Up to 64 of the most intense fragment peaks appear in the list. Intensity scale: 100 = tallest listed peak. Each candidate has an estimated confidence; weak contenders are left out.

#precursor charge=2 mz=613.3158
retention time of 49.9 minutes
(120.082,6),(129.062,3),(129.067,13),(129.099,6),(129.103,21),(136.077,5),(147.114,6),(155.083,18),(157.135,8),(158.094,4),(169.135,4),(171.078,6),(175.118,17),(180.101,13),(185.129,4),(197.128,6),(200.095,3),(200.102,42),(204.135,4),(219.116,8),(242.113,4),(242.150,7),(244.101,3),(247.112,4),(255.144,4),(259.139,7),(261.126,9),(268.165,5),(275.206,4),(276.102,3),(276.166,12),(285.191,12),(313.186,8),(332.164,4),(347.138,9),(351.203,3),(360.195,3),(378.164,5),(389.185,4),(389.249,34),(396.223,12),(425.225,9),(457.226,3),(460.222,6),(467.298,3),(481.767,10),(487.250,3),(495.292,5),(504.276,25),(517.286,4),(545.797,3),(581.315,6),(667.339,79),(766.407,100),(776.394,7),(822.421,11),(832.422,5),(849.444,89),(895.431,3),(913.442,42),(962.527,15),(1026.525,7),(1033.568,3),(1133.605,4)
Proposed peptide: AGALM(+15.99)VYDITR
P(correct): 99%
Could also be: none
Chemical formula: C53H88N14O17S
Theoretical neutral mass: 1224.6173 Da
Bonds covered: 9 of 10
Source protein: Ras-related protein Rab-14 (RAB14, P61106)
Protein positions: 85-95
Protein's organism: Homo sapiens
Order taken from the database: A1-G2
Marked peaks:
(120.082,6) = ?,(129.062,3) = ?,(129.067,13) = b2+,(129.099,6) = ?,(129.103,21) = ?,(136.077,5) = Y immonium,(147.114,6) = ?,(155.083,18) = ?,(157.135,8) = int. AL-CO,(158.094,4) = y1-NH3+,(169.135,4) = ?,(171.078,6) = ?,(175.118,17) = y1+,(180.101,13) = ?,(185.129,4) = int. AL,(197.128,6) = ?,(200.095,3) = ?,(200.102,42) = b3+,(204.135,4) = ?,(219.116,8) = int. M(+15.99)V-CO,(242.113,4) = ?,(242.150,7) = int. GAL,(244.101,3) = ?,(247.112,4) = int. M(+15.99)V,(255.144,4) = ?,(259.139,7) = y2-NH3+,(261.126,9) = int. LM(+15.99),(268.165,5) = ?,(275.206,4) = ?,(276.102,3) = ?,(276.166,12) = y2+,(285.191,12) = a4+,(313.186,8) = b4+,(332.164,4) = int. ALM(+15.99),(347.138,9) = ?,(351.203,3) = ?,(360.195,3) = int. LM(+15.99)V,(378.164,5) = int. VYD,(389.185,4) = int. GALM(+15.99),(389.249,34) = y3+,(396.223,12) = b5-CH4SO+,(425.225,9) = y7-CH4SO++,(457.226,3) = y7++,(460.222,6) = b5+,(467.298,3) = ?,(481.767,10) = ?,(487.250,3) = y4-NH3+,(495.292,5) = b6-CH4SO+,(504.276,25) = y4+,(517.286,4) = ?,(545.797,3) = ?,(581.315,6) = parent-CH4SO++,(667.339,79) = y5+,(766.407,100) = y6+,(776.394,7) = ?,(822.421,11) = ?,(832.422,5) = ?,(849.444,89) = y7-CH4SO+,(895.431,3) = y7-H2O+,(913.442,42) = y7+,(962.527,15) = y8-CH4SO+,(1026.525,7) = y8+,(1033.568,3) = y9-CH4SO+,(1133.605,4) = ?

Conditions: Sample: Homo sapiens. Recorded for this sample: clinical group: histologically normal; time: fetal; material: gut; extract: basic reversed-phase peptide fractionation; method: basic reversed-phase fractionation, LTQ Orbitrap Elite; fraction: 19. The spectra were recorded with HCD fragmentation.